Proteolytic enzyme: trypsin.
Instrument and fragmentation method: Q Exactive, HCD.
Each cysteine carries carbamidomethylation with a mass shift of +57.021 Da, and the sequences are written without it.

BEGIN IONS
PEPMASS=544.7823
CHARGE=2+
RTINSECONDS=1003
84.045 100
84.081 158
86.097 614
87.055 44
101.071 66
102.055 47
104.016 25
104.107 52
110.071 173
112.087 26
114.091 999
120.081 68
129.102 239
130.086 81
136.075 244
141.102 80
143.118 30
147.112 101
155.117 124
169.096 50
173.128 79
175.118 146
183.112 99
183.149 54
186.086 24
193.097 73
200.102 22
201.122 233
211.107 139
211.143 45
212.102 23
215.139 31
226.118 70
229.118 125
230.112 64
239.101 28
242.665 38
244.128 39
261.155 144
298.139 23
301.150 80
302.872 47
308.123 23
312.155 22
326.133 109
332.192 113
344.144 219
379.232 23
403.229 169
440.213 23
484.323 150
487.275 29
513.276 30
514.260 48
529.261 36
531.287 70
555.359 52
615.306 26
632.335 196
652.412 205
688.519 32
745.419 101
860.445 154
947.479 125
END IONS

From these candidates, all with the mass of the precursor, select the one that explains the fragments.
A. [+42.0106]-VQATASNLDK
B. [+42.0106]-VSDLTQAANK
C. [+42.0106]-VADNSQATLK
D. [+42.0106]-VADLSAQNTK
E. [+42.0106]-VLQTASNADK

Answer: B

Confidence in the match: high, 85%
Peak labels: y1+ 147.112, y2+ 261.155, y3+ 332.192, y4+ 403.229, y5+ 531.287, y6+ 632.335, y7+ 745.419, y8+ 860.445, y9+ 947.479, b2+ 229.118, b3+ 344.144, y1-H2O+ 129.102, y1-NH3+ 130.086, y2-NH3+ 244.128, y5-NH3+ 514.260, y6-NH3+ 615.306, b2-H2O+ 211.107, b3-H2O+ 326.133, a1+ 114.091, a2+ 201.122, internal-AN 186.086, internal-QA 200.102, internal-TQ-H2O 212.102, internal-LT 215.139, internal-TQ 230.112, internal-TQA 301.150, immonium Q-NH3 84.045, immonium K-NH3 84.081, immonium L/I 86.097, immonium N 87.055, immonium Q 101.071